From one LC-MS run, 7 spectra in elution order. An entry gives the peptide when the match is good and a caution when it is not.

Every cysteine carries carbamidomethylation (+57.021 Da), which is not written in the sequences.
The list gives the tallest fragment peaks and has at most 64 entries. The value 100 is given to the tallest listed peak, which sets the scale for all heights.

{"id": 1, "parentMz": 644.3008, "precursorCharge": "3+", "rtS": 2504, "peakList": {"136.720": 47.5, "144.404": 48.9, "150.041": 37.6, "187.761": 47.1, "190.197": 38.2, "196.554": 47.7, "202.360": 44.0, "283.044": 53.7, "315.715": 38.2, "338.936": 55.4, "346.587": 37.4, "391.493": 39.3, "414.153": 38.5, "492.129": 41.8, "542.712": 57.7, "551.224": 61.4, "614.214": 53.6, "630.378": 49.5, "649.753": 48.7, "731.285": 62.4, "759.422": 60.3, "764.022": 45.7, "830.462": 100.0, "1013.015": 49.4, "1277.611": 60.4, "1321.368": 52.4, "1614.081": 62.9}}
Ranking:
#1 KEEDNDQGNAAELEQLK | 90%
Modifications: none
Precursor error: -5.7 ppm
Measured neutral mass: 1929.881 Da
Explained peaks: y5 630.38; y6 759.42; y7 830.46; b6 731.29; b10++ 551.22; b10-NH3++ 542.71

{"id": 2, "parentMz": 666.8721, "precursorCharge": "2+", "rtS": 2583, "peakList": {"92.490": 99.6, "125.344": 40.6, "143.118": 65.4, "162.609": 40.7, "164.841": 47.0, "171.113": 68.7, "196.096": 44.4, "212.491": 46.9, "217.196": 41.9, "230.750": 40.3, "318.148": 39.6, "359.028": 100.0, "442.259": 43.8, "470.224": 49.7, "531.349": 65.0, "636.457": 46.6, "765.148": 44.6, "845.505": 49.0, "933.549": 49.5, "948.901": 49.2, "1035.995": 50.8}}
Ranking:
#1 VAETSSVQAVTIK | 90%
Modifications: none
Precursor error: +0.0 ppm
Measured neutral mass: 1331.730 Da
Explained peaks: y5 531.35; y8 845.51; b2 171.11; b5-H2O 470.22; a2 143.12

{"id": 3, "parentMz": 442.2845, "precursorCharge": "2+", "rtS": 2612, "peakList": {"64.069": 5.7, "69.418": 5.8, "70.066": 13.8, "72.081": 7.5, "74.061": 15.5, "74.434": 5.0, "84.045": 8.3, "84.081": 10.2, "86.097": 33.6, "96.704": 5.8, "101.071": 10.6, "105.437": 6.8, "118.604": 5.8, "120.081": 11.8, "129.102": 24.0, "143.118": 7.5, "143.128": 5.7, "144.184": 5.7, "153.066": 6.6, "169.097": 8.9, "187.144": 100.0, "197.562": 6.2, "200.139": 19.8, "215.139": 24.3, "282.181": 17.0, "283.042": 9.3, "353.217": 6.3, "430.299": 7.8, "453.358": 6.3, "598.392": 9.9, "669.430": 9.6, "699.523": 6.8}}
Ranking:
#1 TIAPALVAK | 90%
Modifications: none
Precursor error: +0.7 ppm
Measured neutral mass: 882.554 Da
Explained peaks: y4 430.30; y6 598.39; y7 669.43; b2 215.14; y1-H2O 129.10; y2-H2O 200.14; a1 74.06; a2 187.14; int(AP) 169.10; int(IAP) 282.18; int(IAPA) 353.22; immonium P 70.07; immonium V 72.08; immonium K-NH3 84.08; immonium L/I 86.10

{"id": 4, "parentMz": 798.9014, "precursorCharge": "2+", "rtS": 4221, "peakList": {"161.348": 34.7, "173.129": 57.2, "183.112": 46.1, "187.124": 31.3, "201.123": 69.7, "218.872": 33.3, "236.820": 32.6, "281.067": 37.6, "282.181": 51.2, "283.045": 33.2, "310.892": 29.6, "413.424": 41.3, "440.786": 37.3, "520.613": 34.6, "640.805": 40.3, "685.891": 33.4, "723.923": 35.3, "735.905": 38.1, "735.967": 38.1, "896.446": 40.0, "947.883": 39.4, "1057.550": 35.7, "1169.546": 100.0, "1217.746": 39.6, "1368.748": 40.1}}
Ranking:
#1 VTVQGSEMGAYEVVK | 60%
Measured neutral mass: 1595.788 Da
Explained peaks: y8 896.45; y11 1169.55; b2 201.12; y12-NH3++ 640.81; b2-H2O 183.11; b3-H2O 282.18; a2 173.13

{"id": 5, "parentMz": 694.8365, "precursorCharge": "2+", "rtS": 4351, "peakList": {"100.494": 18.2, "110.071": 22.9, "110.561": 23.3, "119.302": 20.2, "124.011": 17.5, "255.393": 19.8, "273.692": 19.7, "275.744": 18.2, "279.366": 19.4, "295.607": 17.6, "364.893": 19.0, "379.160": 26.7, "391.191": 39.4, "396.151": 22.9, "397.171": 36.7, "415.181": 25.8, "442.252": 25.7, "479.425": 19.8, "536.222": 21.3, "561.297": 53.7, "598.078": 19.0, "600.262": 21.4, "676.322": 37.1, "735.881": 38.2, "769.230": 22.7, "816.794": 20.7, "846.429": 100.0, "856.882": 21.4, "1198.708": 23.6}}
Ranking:
#1 DDIAAGDQVEVTR | 60%
Measured neutral mass: 1387.658 Da
Explained peaks: y7 846.43; b4 415.18; b4-H2O 397.17

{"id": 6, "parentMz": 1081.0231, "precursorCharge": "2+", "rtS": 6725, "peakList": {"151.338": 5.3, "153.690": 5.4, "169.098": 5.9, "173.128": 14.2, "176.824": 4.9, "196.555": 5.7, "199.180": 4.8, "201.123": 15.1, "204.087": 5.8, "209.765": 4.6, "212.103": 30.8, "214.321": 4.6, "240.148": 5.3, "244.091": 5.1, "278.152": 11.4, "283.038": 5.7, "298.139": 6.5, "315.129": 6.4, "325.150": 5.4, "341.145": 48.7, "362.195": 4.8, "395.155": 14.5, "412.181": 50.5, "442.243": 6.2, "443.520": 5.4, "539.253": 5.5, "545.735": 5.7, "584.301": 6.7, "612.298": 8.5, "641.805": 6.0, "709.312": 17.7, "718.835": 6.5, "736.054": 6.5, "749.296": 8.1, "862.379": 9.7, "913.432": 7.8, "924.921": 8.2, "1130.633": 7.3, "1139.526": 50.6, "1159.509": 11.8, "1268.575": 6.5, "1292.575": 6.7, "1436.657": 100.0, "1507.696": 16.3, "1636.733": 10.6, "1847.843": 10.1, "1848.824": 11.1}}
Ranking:
#1 SLIPNEAPAEPETYEEIMK | 99%
Modifications: none
Precursor error: +0.9 ppm
Measured neutral mass: 2160.032 Da
Explained peaks: y2 278.15; y7 913.43; y9 1139.53; y10 1268.58; y12 1436.66; y12++ 718.84; y13 1507.70; y14 1636.73; y16 1847.84; b2 201.12; a2 173.13; int(AP) 169.10; int(PN) 212.10; int(NE) 244.09; int(EAP) 298.14; int(NEA) 315.13; int(PNE) 341.15; int(PNEA) 412.18; int(PETYEE) 749.30

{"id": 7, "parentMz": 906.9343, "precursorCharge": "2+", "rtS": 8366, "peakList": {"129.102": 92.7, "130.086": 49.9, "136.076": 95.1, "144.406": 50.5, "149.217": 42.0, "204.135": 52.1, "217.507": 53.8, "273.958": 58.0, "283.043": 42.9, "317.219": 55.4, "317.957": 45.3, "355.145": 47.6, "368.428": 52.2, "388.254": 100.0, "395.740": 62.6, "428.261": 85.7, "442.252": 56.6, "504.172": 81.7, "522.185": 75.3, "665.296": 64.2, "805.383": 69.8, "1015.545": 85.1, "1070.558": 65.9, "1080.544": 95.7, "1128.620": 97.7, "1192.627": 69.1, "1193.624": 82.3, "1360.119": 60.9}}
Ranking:
#1 DGDSFVLDM(+15.99)ATSAVALGK | 90%
Modifications: oxidation on M9
Precursor error: -3.9 ppm
Measured neutral mass: 1811.854 Da
Explained peaks: y2 204.14; y3 317.22; y4 388.25; y12 1192.63; b5 522.19; y1-H2O 129.10; y1-NH3 130.09; y11-CH4SO 1015.55; y12-CH4SO 1128.62; b5-H2O 504.17; y12 iso1 1193.62

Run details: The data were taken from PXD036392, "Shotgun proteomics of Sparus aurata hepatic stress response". Species: Sparus aurata. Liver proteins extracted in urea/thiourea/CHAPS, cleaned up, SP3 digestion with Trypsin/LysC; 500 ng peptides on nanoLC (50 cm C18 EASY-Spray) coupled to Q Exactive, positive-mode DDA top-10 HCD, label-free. Experimental condition: material: liver; trial: overcrowding; time: 54 days. Proteins were proteolysed with trypsin. The instrument used was Q Exactive.